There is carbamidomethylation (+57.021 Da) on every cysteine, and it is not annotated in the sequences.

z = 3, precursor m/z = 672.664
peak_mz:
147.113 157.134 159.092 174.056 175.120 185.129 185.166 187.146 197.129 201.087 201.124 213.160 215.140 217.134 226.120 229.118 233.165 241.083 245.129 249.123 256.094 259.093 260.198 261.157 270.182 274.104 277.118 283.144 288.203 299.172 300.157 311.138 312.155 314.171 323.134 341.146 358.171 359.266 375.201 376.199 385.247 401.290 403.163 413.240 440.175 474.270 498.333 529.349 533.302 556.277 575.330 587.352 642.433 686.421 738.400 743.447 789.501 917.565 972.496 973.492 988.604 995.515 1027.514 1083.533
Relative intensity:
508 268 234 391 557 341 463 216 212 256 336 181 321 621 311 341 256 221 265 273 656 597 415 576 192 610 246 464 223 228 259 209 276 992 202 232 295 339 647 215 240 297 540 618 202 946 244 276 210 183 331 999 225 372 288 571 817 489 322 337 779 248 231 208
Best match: DGTFIYFEDNAGVIVNNK 0.90
Elemental formula: C91H134N22O30
Calculated mass: 2014.9636 Da
Intensity explained: 28%
Backbone bonds with an ion: 8 of 17
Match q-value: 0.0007
Fragment ions: y5 = 587.35, y4 = 474.27, b3-H2O = 256.09, y3 = 375.20, b3 = 274.10, y2 = 261.16, y7 = 743.45, b4-H2O = 403.16, y1 = 147.11, y6 = 686.42, y3-NH3 = 358.17, internal GVI = 270.18

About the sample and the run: The digesting enzyme was trypsin. The peptide ions were fragmented by HCD.